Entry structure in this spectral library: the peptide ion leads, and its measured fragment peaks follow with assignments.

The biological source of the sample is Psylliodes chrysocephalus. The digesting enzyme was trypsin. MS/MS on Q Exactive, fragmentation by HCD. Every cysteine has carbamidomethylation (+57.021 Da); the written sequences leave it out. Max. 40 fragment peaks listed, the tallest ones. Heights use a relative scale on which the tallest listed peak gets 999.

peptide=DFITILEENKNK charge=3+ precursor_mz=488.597
235.108, 999 <a2>;
286.155, 707;
187.144, 473;
258.160, 395;
127.087, 334;
199.180, 292;
215.139, 272;
668.447, 241;
263.102, 234 <b2>;
120.081, 230 <immonium F>;
874.463, 225 <y7>;
544.800, 204 <y9++>;
413.251, 183;
357.192, 178;
187.087, 175;
761.379, 171 <y6>;
129.102, 167 <y1-H2O>;
682.368, 144;
619.376, 141;
159.091, 127;
437.735, 127 <y7++>;
601.344, 113 <y10++>;
624.858, 111;
244.091, 102;
494.280, 101 <y8++>;
570.847, 98;
458.307, 95;
310.213, 94;
130.066, 92;
175.087, 89;
227.175, 87;
203.139, 80;
240.134, 77;
1021.574, 75;
261.157, 74 <y2>;
197.128, 74;
132.080, 73;
147.113, 69 <y1>;
217.097, 69;
258.124, 67
Match probability: 0.99

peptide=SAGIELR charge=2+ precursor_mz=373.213
131.081, 999 <a2>;
175.119, 581 <y1>;
587.350, 566 <y5>;
159.076, 483 <b2>;
86.097, 434 <immonium L/I>;
417.246, 228 <y3>;
288.202, 193 <y2>;
311.181, 179;
356.194, 159;
60.045, 145 <a1>;
143.118, 138 <internal-GI-CO>;
129.102, 110;
355.206, 107;
216.097, 104 <b3>;
72.081, 86;
147.113, 85;
217.137, 84;
187.144, 81;
104.053, 77;
146.063, 76;
171.113, 72 <internal-GI>;
494.791, 72;
120.081, 66;
530.328, 60 <y4>;
574.356, 59;
501.305, 58;
84.081, 56;
87.056, 52;
70.066, 51;
174.058, 51;
233.165, 46;
485.273, 45;
199.107, 45;
301.187, 44;
329.193, 44;
169.133, 44;
334.690, 43;
658.386, 40 <y6>;
259.139, 40;
93.302, 38
Match probability: 0.99

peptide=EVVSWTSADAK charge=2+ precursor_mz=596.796
201.123, 999 <a2>;
229.118, 725 <b2>;
865.405, 674 <y8>;
592.293, 574 <y6>;
964.473, 382 <y9>;
778.373, 314 <y7>;
491.246, 239 <y5>;
110.072, 234;
183.113, 217;
218.150, 215 <y2>;
211.108, 186 <b2-H2O>;
159.092, 185 <immonium W>;
147.113, 143 <y1>;
310.176, 140 <b3-H2O>;
587.321, 136;
187.107, 123 <internal-VS>;
397.207, 112 <b4-H2O>;
274.120, 95 <internal-SW>;
136.076, 93;
159.113, 91 <internal-VS-CO>;
357.249, 88;
246.124, 86 <y5++>;
333.178, 85 <y3>;
328.187, 81 <b3>;
282.181, 80;
225.098, 79;
404.213, 79 <y4>;
129.102, 78 <y1-H2O>;
130.086, 72 <y1-NH3>;
835.402, 66;
130.066, 65;
375.155, 63;
1054.592, 60;
847.398, 59 <y8-H2O>;
834.400, 52;
379.200, 50;
228.113, 48;
381.175, 47 <y7-NH3++>;
183.149, 47;
565.275, 45
Match probability: 0.99

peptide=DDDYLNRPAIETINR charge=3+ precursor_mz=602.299
648.873, 999 <y11++>;
592.331, 746 <y10++>;
730.404, 584 <y12++>;
787.918, 543 <y13++>;
346.088, 501 <b3>;
231.061, 389 <b2>;
185.056, 297;
203.066, 256 <a2>;
325.187, 242;
136.076, 233 <immonium Y>;
632.336, 192 <y5>;
251.102, 189 <internal-DY-CO>;
913.510, 188 <y8>;
503.294, 179 <y4>;
212.103, 136;
535.310, 110 <y9++>;
175.119, 100 <y1>;
391.237, 73;
456.229, 71;
640.365, 68 <y11-NH3++>;
584.329, 66;
481.156, 64 <a4>;
850.422, 63;
328.077, 61 <b3-H2O>;
463.146, 60;
583.818, 60 <y10-NH3++>;
261.155, 58;
745.422, 57 <y6>;
279.097, 57 <internal-DY>;
274.102, 54;
402.245, 53 <y3>;
779.413, 51;
1060.466, 51 <b9>;
199.181, 51;
925.444, 50;
173.128, 49;
129.102, 47;
384.234, 46 <y3-H2O>;
509.151, 44 <b4>;
289.162, 44 <y2>
Match probability: 0.99

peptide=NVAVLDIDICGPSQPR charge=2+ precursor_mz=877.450
285.155, 999 <b3>;
214.119, 753 <b2>;
1370.673, 624 <y12>;
1257.588, 489 <y11>;
1029.476, 483 <y9>;
384.224, 442 <b4>;
186.124, 404 <a2>;
801.368, 378 <y7>;
641.337, 301 <y6>;
1142.560, 298 <y10>;
272.172, 266 <y2>;
914.454, 264 <y8>;
1469.746, 227 <y13>;
1540.777, 206 <y14>;
204.086, 152;
738.350, 150;
138.055, 140;
584.317, 133 <y5>;
1475.692, 128;
143.118, 117 <internal-VA-CO>;
1470.725, 110;
612.335, 107 <b6>;
357.215, 102;
171.113, 101 <internal-VA>;
399.225, 97 <internal-AVLD>;
329.220, 92;
136.076, 84;
497.310, 72 <b5>;
226.119, 72 <internal-QP>;
258.143, 71;
175.119, 70 <y1>;
1573.853, 66;
257.160, 62 <a3>;
755.875, 62;
168.065, 57;
129.102, 57;
228.134, 56;
126.055, 55;
268.129, 54 <b3-NH3>;
642.330, 54
Match probability: 0.99